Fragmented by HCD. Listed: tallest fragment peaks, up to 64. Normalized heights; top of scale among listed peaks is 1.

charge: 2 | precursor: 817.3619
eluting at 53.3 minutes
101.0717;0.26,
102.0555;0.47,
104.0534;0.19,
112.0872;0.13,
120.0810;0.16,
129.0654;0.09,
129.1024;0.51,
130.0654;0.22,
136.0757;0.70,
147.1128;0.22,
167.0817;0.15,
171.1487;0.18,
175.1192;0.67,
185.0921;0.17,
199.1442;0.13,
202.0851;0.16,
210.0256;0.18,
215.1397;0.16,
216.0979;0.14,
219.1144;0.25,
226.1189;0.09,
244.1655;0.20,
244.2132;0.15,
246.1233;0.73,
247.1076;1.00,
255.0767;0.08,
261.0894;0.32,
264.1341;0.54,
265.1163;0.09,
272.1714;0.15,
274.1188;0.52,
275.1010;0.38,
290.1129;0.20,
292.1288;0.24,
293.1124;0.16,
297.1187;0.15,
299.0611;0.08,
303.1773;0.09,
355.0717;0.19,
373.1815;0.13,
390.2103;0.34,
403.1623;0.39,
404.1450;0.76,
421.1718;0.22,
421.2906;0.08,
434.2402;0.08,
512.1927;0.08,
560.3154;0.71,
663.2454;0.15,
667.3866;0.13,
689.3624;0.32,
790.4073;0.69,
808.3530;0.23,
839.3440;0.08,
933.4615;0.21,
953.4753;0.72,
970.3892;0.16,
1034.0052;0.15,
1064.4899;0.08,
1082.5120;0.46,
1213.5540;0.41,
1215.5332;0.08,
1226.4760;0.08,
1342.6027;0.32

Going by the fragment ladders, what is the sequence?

Neutral mass 1632.709 Da (precursor m/z 817.3619, 2+).

y-ion series, C-terminus onward, starting at 19.018 (water plus a proton):
y1 175.1192: +156.1014 = R
y2 303.1773: +128.0581 = Q
y3 390.2103: +87.0330 = S
y5 560.3154: +170.1051 = maybe A + V, or G + L/I; order not shown
y6 689.3624: +129.0470 = E
y7 790.4073: +101.0449 = T
y8 953.4753: +163.0680 = Y
y9 1082.5120: +129.0367 = E
y10 1213.5540: +131.0420 = M
y11 1342.6027: +129.0487 = E
The gap from the last y ion to the whole peptide (MH+) is 291.11, which corresponds to maybe Q + Y; order not shown

b fragments, read from the N-terminus, starting with one proton (1.007):
b2 292.1288: +291.1215 = maybe Q + Y; order not shown
b3 421.1718: +129.0430 = E

What the steps support is (291.1215 Da)EMEYTE(170.1051 Da)SQR; they leave the rest open.

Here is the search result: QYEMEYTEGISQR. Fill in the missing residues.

The gap of 291.1215 is QY, calculated 291.122.
The gap of 170.1051 is GI, calculated 170.106.
Total: 1632.709 Da calculated, 1632.709 Da from the precursor.

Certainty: confident
Assigned peaks:
* 175.12 = y1 +R
* 303.18 = y2 +Q
* 390.21 = y3 +S
* 560.32 = y5 +GI
* 689.36 = y6 +E
* 790.41 = y7 +T
* 953.48 = y8 +Y
* 1082.51 = y9 +E
* 1213.55 = y10 +M
* 1342.60 = y11 +E
* 292.13 = b2 +QY
* 421.17 = b3 +E
* 373.18 = y3-NH3
* 274.12 = b2-H2O
* 275.10 = b2-NH3
* 403.16 = b3-H2O
* 404.15 = b3-NH3
* 663.25 = b5-H2O
* 101.07 = a1
* 264.13 = a2
* 808.35 = precursor-H2O++
* 216.10 = int. SQ
* 247.11 = int. YT-H2O
* 261.09 = int. EM
* 265.12 = int. YT
* 293.11 = int. YE
* 102.06 = imm(E)
* 104.05 = imm(M)
* 112.09 = imm(R-NH3)
* 136.08 = imm(Y)